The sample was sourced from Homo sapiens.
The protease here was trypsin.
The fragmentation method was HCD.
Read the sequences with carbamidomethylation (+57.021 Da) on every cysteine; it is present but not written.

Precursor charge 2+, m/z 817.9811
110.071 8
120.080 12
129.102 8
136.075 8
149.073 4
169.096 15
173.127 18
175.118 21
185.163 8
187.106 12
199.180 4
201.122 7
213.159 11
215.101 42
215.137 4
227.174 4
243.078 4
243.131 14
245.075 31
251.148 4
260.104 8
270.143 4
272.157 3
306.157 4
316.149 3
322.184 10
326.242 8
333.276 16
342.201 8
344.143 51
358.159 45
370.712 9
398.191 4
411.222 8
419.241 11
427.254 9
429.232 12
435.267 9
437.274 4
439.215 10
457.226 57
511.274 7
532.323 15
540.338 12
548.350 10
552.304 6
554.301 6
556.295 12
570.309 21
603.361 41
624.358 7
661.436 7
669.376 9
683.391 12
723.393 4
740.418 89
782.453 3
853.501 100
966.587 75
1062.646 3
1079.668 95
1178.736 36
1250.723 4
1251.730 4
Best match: VDELVLLLHALLMR
Estimated confidence: 99%
Close rivals: nothing close
Calculated mass: 1633.9589 Da
Mass error: -6.9 ppm
Explained intensity: 81%
Bonds covered: 12 of 13
Protein match: Protein LDOC1 (LDOC1, O95751)
Organism: Homo sapiens
Labelled peaks: imm(H) = 110.071 | y1+ = 175.118 | int LV-CO = 185.163 | a2+ = 187.106 | int LL-CO = 199.180 | int LV = 213.159 | b2+ = 215.101 | int EL-CO = 215.137 | int LL = 227.174 | int EL = 243.131 | int DE = 245.075 | int LH = 251.148 | y2+ = 306.157 | a3+ = 316.149 | int LHA = 322.184 | int LVL = 326.242 | int ELV = 342.201 | b3+ = 344.143 | int DEL = 358.159 | y3+ = 419.241 | y7++ = 427.254 | a4+ = 429.232 | int LLHA = 435.267 | b4-H2O+ = 439.215 | b4+ = 457.226 | y4+ = 532.323 | y9++ = 540.338 | b5+ = 556.295 | y5+ = 603.361 | b6+ = 669.376 | y6-NH3+ = 723.393 | y6+ = 740.418 | b7+ = 782.453 | y7+ = 853.501 | y8+ = 966.587 | y9-NH3+ = 1062.646 | y9+ = 1079.668 | y10+ = 1178.736